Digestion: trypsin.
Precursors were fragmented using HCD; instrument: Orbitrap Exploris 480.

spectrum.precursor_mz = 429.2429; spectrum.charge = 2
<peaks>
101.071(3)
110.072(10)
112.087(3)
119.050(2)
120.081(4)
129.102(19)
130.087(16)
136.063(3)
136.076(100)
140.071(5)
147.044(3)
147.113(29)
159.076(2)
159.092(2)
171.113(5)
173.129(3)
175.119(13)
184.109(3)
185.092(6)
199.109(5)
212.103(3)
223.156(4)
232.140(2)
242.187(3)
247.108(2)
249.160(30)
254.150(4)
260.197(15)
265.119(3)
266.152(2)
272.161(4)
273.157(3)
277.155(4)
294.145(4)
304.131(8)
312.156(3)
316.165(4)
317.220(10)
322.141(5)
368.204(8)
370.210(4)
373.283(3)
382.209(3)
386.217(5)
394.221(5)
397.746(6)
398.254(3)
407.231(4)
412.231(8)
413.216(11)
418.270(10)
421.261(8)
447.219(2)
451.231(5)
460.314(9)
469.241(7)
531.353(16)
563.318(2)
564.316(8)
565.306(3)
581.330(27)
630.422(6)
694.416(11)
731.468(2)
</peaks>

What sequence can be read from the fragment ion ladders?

The precursor sits at m/z 429.2429 with charge 2+, so the neutral mass is 856.471 Da.

From a start of water plus a proton (19.018), the y ions read from the C-terminal end:
y1 147.113: +128.095 = K
y2 260.197: +113.084 = L/I
y3 317.220: +57.023 = G
y4 418.270: +101.050 = T
y5 581.330: +163.060 = Y
y6 694.416: +113.086 = L/I
From: last y ion; to: whole peptide (MH+); difference: 163.06 = Y

We match the spectrum to YLYTGLK, calculated mass 856.469 Da. Telling L from I takes more than these masses.

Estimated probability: 0.99
Fragment matches: 147.113: y1, 260.197: y2, 317.220: y3, 418.270: y4, 581.330: y5, 694.416: y6, 277.155: b2, 129.102: y1-H2O, 130.087: y1-NH3, 242.187: y2-H2O, 563.318: y5-H2O, 249.160: a2, 159.076: int(TG), 171.113: int(GL), 247.108: int(YT-H2O), 254.150: int(TGL-H2O), 265.119: int(YT), 272.161: int(TGL), 304.131: int(YTG-H2O), 322.141: int(YTG), 136.076: imm. Y